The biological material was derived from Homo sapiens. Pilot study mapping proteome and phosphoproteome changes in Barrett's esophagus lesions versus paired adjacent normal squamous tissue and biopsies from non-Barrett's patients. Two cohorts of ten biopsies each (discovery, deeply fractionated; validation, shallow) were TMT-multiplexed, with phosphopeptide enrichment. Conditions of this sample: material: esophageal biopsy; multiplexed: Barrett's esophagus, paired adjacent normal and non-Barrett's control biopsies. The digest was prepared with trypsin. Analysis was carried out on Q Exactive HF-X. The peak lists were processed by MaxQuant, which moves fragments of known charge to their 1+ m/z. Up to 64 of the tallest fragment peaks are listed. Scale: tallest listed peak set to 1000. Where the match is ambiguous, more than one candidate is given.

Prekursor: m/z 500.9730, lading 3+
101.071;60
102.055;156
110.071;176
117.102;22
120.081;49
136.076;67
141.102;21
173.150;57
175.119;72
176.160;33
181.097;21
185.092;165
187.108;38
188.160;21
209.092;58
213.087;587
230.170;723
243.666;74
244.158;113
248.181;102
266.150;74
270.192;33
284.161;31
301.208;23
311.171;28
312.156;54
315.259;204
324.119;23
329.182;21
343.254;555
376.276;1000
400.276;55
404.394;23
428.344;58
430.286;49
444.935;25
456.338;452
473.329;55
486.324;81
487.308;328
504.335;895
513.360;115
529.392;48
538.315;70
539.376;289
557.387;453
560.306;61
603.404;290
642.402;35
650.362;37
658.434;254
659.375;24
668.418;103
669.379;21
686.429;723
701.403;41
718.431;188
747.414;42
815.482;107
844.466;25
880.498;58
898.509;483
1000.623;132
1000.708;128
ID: (+229.16)-LLTEPDVQK(+229.16)
Match probability: 99%
Chemical formula: C62[13C]8H119N13[15N]2O20
Calculated monoisotopic mass: 1499.8965 Da
Precursor error: +0.5 ppm
Intensity explained: 81%
Backbone bonds with an ion: 8 of 8
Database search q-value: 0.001
Protein match: Neurobeachin-like protein 2 (NBEAL2, Q6ZNJ1)
Observed mass: 1499.897 Da
Stretches of unproven order: none
Fragment ions: 101.071 = Q immonium; 102.055 = E immonium; 185.092 = internal PD-CO; 213.087 = internal PD; 230.170 = tag ion; 244.158 = y2-NH3²⁺; 312.156 = internal PDV; 315.259 = a1; 343.254 = b1; 376.276 = y1; 428.344 = a2; 456.338 = b2; 486.324 = y2-H2O; 487.308 = y2-NH3; 504.335 = y2; 529.392 = a3; 539.376 = b3-H2O; 557.387 = b3; 603.404 = y3; 658.434 = a4; 668.418 = b4-H2O; 686.429 = b4; 701.403 = y4-NH3; 718.431 = y4; 815.482 = y5; 880.498 = b6-H2O; 898.509 = b6